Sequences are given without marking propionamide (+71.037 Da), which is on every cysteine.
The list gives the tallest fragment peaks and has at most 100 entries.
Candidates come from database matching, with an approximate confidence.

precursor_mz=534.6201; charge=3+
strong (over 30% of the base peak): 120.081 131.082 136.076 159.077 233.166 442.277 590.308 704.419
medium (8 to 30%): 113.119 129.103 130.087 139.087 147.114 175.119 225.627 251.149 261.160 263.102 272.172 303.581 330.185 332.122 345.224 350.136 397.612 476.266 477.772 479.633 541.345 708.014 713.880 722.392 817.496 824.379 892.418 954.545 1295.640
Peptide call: SANFLDHLYVGIPR
P(correct): 0.99
Other candidates: -
Mods: none | Precursor error: +1.4 ppm | Share of listed intensity explained: 63% | Taxon: Bos taurus | Precursor neutral mass: 1600.838 Da
What each peak is: {"F immonium": 120.08, "a2": 131.08, "Y immonium": 136.08, "b2": 159.08, "y1": 175.12, "int FL-CO": 233.17, "int HL": 251.15, "int FL": 261.16, "y2": 272.17, "y4": 442.28, "y8 2+": 477.77, "y5": 541.35, "y6": 704.42, "y12-NH3 2+": 713.88, "y12 2+": 722.39, "y7": 817.50, "y8": 954.55}

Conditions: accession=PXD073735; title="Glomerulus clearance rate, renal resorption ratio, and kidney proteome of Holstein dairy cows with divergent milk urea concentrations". The sample material stems from Bos taurus. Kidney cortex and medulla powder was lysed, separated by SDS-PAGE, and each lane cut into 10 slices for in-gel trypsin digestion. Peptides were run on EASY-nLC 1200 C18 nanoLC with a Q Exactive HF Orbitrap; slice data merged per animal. Conditions of this sample: strain: German Holstein; material: kidney cortex and medulla; medium: total mixed ration, 15% crude protein. The digest was prepared with trypsin. Acquisition instrument: Q Exactive HF.